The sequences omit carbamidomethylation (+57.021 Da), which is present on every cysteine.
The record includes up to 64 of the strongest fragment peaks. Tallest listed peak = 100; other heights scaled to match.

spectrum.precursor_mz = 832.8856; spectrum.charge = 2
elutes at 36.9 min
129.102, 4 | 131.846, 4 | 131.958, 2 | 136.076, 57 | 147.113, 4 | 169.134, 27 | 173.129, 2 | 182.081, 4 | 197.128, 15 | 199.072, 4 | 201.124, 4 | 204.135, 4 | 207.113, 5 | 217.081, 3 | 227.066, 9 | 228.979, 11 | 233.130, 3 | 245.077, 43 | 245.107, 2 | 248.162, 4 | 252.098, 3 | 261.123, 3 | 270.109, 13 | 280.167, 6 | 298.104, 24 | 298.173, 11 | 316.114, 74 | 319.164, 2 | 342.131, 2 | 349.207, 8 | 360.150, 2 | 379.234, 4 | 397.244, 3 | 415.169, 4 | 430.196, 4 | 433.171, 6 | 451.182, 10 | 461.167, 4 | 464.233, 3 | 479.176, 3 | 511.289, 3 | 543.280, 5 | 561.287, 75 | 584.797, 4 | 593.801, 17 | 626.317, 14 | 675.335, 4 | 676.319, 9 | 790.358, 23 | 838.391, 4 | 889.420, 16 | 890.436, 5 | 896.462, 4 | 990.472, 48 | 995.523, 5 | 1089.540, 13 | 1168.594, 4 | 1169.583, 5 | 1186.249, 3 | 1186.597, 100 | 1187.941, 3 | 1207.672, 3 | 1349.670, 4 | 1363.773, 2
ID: EDAYPVTVNDPDTTK, very high, 99%
Modified residues: none; Elemental formula: C71H109N17O29; Explained intensity: 86%; Bonds covered: 13 of 14; Measured neutral mass: 1663.757 Da
Fragment matches: 147.113 y1 +K | 248.162 y2 +T | 349.207 y3 +T | 464.233 y4 +D | 561.287 y5 +P | 676.319 y6 +D | 790.358 y7 +N | 889.420 y8 +V | 990.472 y9 +T | 1089.540 y10 +V | 1186.597 y11 +P | 593.801 y11++ | 1349.670 y12 +Y | 675.335 y12++ | 245.077 b2 +ED | 316.114 b3 +A | 479.176 b4 +Y | 129.102 y1-H2O | 543.280 y5-H2O | 1168.594 y11-H2O | 584.797 y11-H2O++ | 227.066 b2-H2O | 298.104 b3-H2O | 461.167 b4-H2O | 217.081 a2 | 451.182 a4 | 169.134 int. PV-CO | 173.129 int. VT-CO | 197.128 int. PV | 201.124 int. VT | 233.130 int. YP-CO | 261.123 int. YP | 280.167 int. PVT-H2O | 298.173 int. PVT | 397.244 int. PVTV | 430.196 int. TVND | 511.289 int. PVTVN | 626.317 int. PVTVND | 136.076 immonium Y

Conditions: Experimental condition: organism: Metallosphaera javensis; material: whole cells; treatment: none (host monoculture). The enzyme used for digestion was trypsin. Fragmentation: HCD; instrument: Orbitrap Exploris 480.